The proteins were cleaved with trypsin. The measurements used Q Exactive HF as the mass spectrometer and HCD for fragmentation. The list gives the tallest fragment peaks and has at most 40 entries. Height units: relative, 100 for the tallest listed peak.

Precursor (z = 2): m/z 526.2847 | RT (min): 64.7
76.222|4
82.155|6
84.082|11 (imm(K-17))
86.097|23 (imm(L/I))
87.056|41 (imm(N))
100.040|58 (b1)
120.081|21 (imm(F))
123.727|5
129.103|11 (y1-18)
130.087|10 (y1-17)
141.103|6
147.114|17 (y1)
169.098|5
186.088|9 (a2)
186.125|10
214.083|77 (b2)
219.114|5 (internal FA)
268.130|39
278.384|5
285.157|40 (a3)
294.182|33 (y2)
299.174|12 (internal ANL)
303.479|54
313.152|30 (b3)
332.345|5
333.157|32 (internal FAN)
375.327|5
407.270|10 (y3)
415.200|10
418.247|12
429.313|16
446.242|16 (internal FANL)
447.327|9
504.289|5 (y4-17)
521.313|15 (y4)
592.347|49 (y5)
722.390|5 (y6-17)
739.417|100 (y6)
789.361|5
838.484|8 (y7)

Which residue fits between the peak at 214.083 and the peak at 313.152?
The spacing comes out at 99.069. That corresponds to valine (V), residue mass 99.068.

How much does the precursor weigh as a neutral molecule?
That works out to 1050.555 Da: (m/z − 1.00728) × 2.

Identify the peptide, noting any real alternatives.
[Acetyl]-GNVFANLFK
Conf.: 99%